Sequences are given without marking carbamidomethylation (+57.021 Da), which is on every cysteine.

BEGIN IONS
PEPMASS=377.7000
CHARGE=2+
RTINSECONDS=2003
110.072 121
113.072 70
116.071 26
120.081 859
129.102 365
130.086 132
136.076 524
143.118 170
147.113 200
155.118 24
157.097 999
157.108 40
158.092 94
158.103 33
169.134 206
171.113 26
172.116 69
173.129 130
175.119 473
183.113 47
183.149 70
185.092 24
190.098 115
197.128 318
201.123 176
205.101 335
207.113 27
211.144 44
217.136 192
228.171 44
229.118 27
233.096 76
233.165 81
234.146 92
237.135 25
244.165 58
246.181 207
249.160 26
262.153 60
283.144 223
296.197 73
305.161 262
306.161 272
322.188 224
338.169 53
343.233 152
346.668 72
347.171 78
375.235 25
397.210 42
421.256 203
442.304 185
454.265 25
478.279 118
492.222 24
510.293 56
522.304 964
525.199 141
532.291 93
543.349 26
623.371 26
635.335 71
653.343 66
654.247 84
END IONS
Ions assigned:
175.119,y1
322.188,y2
421.256,y3
522.304,y4
653.343,y5
233.096,b2
157.108,y1-H2O
158.092,y1-NH3
305.161,y2-NH3
635.335,y5-H2O
205.101,a2
120.081,imm(F)
Peptide call: TMTVFR
Estimated probability: 0.98
PTMs: none
Molecular formula: C33H55N9O9S
Precursor error: +1.5 ppm
Protein: U3 small nucleolar RNA-associated protein 6 homolog (UTP6, Q9NYH9)
Location: 354-359
Measured neutral mass: 753.385 Da
Residues whose order the peaks leave open: none

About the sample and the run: The sample analysed here came from Homo sapiens. For digestion, trypsin was used. Fragmentation type: HCD.